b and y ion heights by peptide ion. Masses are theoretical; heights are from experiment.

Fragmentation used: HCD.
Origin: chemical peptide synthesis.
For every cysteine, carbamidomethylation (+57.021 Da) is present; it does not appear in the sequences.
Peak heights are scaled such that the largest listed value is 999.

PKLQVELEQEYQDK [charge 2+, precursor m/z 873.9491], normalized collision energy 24
• peak 147.113 I=101 (y1)
• peak 226.155 I=999 (b2)
• peak 262.140 I=404 (y2)
• peak 339.239 I=709 (b3)
• peak 390.198 I=301 (y3)
• peak 467.298 I=368 (b4)
• peak 553.262 I=485 (y4)
• peak 566.366 I=758 (b5)
• peak 682.304 I=107 (y5)
• peak 695.409 I=567 (b6)
• peak 761.375 I=136 (y12^2+)
• peak 800.896 I=880 (b13^2+)
• peak 808.493 I=395 (b7)
• peak 810.363 I=421 (y6)
• peak 825.423 I=789 (y13^2+)
• peak 937.535 I=331 (b8)
• peak 939.405 I=559 (y7)
• peak 1052.490 I=517 (y8)
• peak 1065.594 I=134 (b9)
• peak 1181.532 I=833 (y9)
• peak 1194.636 I=379 (b10)
• peak 1280.600 I=631 (y10)
• peak 1357.700 I=98 (b11)
• peak 1408.659 I=435 (y11)
• peak 1485.758 I=128 (b12)
• peak 1521.743 I=801 (y12)

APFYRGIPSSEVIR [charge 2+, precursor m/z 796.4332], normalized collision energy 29
• peak 169.097 I=43 (b2)
• peak 175.119 I=332 (y1)
• peak 316.166 I=39 (b3)
• peak 387.271 I=146 (y3)
• peak 603.301 I=100 (b11^2+)
• peak 635.330 I=88 (b5)
• peak 638.854 I=59 (y11^2+)
• peak 652.835 I=61 (b12^2+)
• peak 712.388 I=30 (y12^2+)
• peak 787.431 I=999 (y7)
• peak 805.436 I=131 (b7)
• peak 957.536 I=269 (y9)
• peak 1205.595 I=208 (b11)
• peak 1304.663 I=67 (b12)
• peak 1417.747 I=135 (b13)

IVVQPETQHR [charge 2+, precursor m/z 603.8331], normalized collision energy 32
• peak 175.119 I=49 (y1)
• peak 213.160 I=391 (b2)
• peak 312.178 I=20 (y2)
• peak 312.228 I=79 (b3)
• peak 384.193 I=158 (y6^2+)
• peak 440.287 I=14 (b4)
• peak 448.223 I=10 (y7^2+)
• peak 497.757 I=25 (y8^2+)
• peak 541.284 I=64 (y4)
• peak 547.291 I=8 (y9^2+)
• peak 670.327 I=31 (y5)
• peak 767.379 I=999 (y6)
• peak 895.438 I=178 (y7)
• peak 994.506 I=222 (y8)
• peak 1093.575 I=15 (y9)

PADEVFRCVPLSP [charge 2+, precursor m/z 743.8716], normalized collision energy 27
• peak 116.071 I=249 (y1)
• peak 169.097 I=91 (b2)
• peak 203.103 I=520 (y2)
• peak 284.124 I=33 (b3)
• peak 413.167 I=83 (b4)
• peak 413.239 I=437 (y4)
• peak 488.221 I=130 (b8^2+)
• peak 537.755 I=443 (b9^2+)
• peak 586.282 I=370 (b10^2+)
• peak 642.824 I=268 (b11^2+)
• peak 672.339 I=97 (y6)
• peak 686.340 I=418 (b12^2+)
• peak 815.405 I=39 (b7)
• peak 828.440 I=29 (y7)
• peak 1074.504 I=999 (b9)
• peak 1284.641 I=353 (b11)
• peak 1318.646 I=42 (y11)
• peak 1371.673 I=192 (b12)

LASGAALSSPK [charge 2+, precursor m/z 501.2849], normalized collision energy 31
• peak 147.113 I=29 (y1)
• peak 185.128 I=501 (b2)
• peak 244.166 I=116 (y2)
• peak 272.160 I=60 (b3)
• peak 329.182 I=16 (b4)
• peak 331.198 I=75 (y3)
• peak 337.198 I=12 (y7^2+)
• peak 365.708 I=8 (y8^2+)
• peak 400.219 I=150 (b5)
• peak 409.224 I=36 (y9^2+)
• peak 418.230 I=114 (y4)
• peak 444.743 I=7 (y10^2+)
• peak 471.256 I=32 (b6)
• peak 531.314 I=121 (y5)
• peak 584.340 I=7 (b7)
• peak 602.351 I=208 (y6)
• peak 673.388 I=93 (y7)
• peak 730.409 I=208 (y8)
• peak 817.441 I=999 (y9)
• peak 888.479 I=271 (y10)

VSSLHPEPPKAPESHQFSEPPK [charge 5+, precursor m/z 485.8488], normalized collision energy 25
• peak 147.113 I=42 (y1)
• peak 171.113 I=11 (y3^2+)
• peak 187.108 I=119 (b2)
• peak 244.166 I=36 (y2)
• peak 262.645 I=17 (b5^2+)
• peak 341.218 I=268 (y3)
• peak 375.693 I=13 (b7^2+)
• peak 414.228 I=10 (b12^3+)
• peak 416.714 I=32 (y7^2+)
• peak 424.219 I=20 (b8^2+)
• peak 428.207 I=138 (y11^3+)
• peak 451.886 I=58 (y12^3+)
• peak 457.242 I=12 (b13^3+)
• peak 472.745 I=15 (b9^2+)
• peak 485.243 I=14 (y8^2+)
• peak 486.253 I=999 (b14^3+)
• peak 524.283 I=48 (b5)
• peak 526.935 I=15 (y14^3+)
• peak 528.759 I=119 (y9^2+)
• peak 531.939 I=20 (b15^3+)
• peak 536.793 I=27 (b10^2+)
• peak 557.293 I=79 (y5)
• peak 559.286 I=368 (y15^3+)
• peak 572.311 I=33 (b11^2+)
• peak 574.625 I=19 (b16^3+)
• peak 634.651 I=226 (y17^3+)
• peak 641.807 I=246 (y11^2+)
• peak 677.325 I=93 (y12^2+)
• peak 680.338 I=120 (y18^3+)
• peak 695.673 I=44 (b19^3+)
• peak 704.361 I=120 (y6)
• peak 741.373 I=17 (y13^2+)
• peak 750.378 I=20 (b7)
• peak 832.420 I=32 (y7)
• peak 838.426 I=36 (y15^2+)
• peak 847.431 I=13 (b8)